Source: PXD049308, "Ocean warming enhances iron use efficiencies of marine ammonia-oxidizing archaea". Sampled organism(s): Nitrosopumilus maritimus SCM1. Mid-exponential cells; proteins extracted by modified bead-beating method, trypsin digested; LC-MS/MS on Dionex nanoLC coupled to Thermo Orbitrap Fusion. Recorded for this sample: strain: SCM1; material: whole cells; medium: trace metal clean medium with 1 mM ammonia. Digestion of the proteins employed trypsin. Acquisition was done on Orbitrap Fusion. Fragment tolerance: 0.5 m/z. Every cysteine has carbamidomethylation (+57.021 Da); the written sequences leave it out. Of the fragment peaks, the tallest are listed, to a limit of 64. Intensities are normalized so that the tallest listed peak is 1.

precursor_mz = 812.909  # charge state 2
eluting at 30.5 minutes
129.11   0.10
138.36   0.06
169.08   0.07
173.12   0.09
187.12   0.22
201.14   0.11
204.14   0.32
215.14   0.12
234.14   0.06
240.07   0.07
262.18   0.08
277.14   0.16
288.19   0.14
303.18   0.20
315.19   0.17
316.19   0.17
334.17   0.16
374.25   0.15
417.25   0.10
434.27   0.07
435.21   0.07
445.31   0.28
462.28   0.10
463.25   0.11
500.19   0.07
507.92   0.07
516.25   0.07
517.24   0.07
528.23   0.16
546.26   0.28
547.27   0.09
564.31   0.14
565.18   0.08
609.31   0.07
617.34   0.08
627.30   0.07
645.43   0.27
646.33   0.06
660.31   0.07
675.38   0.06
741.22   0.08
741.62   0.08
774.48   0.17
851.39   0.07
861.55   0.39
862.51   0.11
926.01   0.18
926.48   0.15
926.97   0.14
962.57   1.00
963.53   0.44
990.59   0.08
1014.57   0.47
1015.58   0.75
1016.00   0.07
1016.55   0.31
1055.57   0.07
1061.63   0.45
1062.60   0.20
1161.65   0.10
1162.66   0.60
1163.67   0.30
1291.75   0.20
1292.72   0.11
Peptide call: EGFETVTSESIAAVGK
Reliability: 0.99
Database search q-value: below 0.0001 | From protein: Carbamoyl-phosphate synthase L chain ATP-binding (Nmar_0273, A9A341) | Residues: 179-194 | Protein's organism: Nitrosopumilus maritimus | Residues the ladder does not order: E1-G2, S10-I11, G15-K16
Explained peaks: 962.57 y10, 1162.66 y12, 1061.63 y11, 963.53 y10 M+1, 861.55 y9, 204.14 y2, 1163.67 y12 M+1, 445.31 y5, 546.26 b5-H2O, 645.43 y7, 187.12 b2, 1062.60 y11 M+1, 1291.75 y13, 303.18 y3, 316.19 b3-H2O, 774.48 y8, 334.17 b3, 374.25 y4, 564.31 b5, 862.51 y9 M+1, 1292.72 y13 M+1, 463.25 b4, 129.11 y1-H2O, 547.27 b5-H2O M+1, 851.39 b8, 435.21 a4, 169.08 b2-H2O, 646.33 y7 M+1